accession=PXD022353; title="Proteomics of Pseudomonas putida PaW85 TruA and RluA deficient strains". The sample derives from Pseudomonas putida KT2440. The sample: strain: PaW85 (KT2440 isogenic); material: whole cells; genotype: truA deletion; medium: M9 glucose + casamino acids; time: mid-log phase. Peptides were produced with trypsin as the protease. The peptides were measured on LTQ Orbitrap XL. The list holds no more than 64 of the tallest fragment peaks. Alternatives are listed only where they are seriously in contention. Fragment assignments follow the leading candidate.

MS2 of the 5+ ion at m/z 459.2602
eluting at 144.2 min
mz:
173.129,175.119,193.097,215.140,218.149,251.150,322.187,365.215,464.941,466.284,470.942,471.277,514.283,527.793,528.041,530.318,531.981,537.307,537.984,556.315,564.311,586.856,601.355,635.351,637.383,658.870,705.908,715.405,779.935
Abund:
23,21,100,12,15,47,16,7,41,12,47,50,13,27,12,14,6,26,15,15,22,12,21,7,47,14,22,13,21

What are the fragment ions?
218.15 -> y2, 365.22 -> y3, 537.31 -> y9++, 601.36 -> y10++, 715.41 -> y12++, 779.94 -> y13++, 322.19 -> b3, 564.31 -> b5, 635.35 -> b6, 658.87 -> b12++

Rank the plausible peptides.
ALHLEAVELDKPRNEVLFAK [high]

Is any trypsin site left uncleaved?
Yes: after R13 (1 in all).

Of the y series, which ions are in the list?
y2, y3, y9, y10, y12 and y13.

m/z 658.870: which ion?
m/z 658.870 is assigned as b12++, that is, the first 12 residues (ALHLEAVELDKP), charge 2+.

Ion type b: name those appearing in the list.
b3, b5, b6 and b12.